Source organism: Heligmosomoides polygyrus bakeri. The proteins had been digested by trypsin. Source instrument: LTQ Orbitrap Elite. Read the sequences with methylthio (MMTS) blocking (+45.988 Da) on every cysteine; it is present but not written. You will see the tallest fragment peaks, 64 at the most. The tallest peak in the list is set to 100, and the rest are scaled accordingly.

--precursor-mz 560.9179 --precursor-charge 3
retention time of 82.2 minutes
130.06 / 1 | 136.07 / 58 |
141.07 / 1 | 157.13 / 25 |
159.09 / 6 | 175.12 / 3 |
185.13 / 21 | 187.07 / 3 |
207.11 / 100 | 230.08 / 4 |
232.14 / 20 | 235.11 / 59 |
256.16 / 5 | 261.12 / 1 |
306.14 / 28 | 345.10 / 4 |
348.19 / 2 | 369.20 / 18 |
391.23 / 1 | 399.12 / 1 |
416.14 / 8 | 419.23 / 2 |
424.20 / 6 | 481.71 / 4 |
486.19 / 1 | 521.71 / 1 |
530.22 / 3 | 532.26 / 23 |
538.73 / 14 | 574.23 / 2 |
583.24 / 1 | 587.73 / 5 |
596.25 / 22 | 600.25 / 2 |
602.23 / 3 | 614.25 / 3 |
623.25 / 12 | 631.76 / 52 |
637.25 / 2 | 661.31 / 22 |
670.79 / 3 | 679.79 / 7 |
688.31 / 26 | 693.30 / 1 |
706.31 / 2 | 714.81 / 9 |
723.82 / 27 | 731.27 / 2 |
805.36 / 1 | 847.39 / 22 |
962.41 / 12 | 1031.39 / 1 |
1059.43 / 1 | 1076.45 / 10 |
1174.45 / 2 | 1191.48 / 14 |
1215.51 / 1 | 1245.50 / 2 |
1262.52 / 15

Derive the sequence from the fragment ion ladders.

The precursor m/z of 560.9179 at charge 3+ translates to a neutral mass of 1679.732 Da.

y series from the C-terminal end, starting value H2O + H+ (19.018):
y1 175.12: +156.10 = R
y2 232.14: +57.02 = G
y3 369.20: +137.06 = H
y4 532.26: +163.06 = Y
y5 661.31: +129.05 = E
y6 847.39: +186.08 = W
y7 962.41: +115.02 = D
y8 1076.45: +114.04 = N
y9 1191.48: +115.03 = D
y10 1262.52: +71.04 = A
Interval from the last y ion to the full peptide (MH+): 418.22 = a gap (residues unknown)

b series, reading in from the N-terminus, initial value a proton (1.007):
b2 235.11: +234.10 = a gap consistent with A + Y, or F + S, or H + P
b3 306.14: +71.03 = A
b4 419.23: +113.09 = L/I

Reading, N- to C-terminus: [gap 234.10]ALADNDWEYHGR (unresolved stretches are given as masses). L stands for leucine or isoleucine, which have the same mass.

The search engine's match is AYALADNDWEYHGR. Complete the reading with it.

AY weighs 234.100, for the gap of 234.10.
Whole peptide: calculated 1679.733 Da, measured 1679.732.

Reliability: 99%
Peak assignments:
175.12	y(1)
232.14	y(2)
369.20	y(3)
532.26	y(4)
661.31	y(5)
847.39	y(6)
424.20	y(6)++
962.41	y(7)
481.71	y(7)++
1076.45	y(8)
538.73	y(8)++
1191.48	y(9)
596.25	y(9)++
1262.52	y(10)
631.76	y(10)++
688.31	y(11)++
723.82	y(12)++
805.36	y(13)++
235.11	b(2)
306.14	b(3)
419.23	b(4)
1059.43	y(8)-NH3
530.22	y(8)-NH3++
1174.45	y(9)-NH3
587.73	y(9)-NH3++
1245.50	y(10)-NH3
623.25	y(10)-NH3++
679.79	y(11)-NH3++
714.81	y(12)-H2O++
207.11	a(2)
391.23	a(4)
157.13	internal AL-CO
185.13	internal AL
187.07	internal AD
230.08	internal DN
345.10	internal DND
348.19	internal YAL
416.14	internal ADND
136.07	imm Y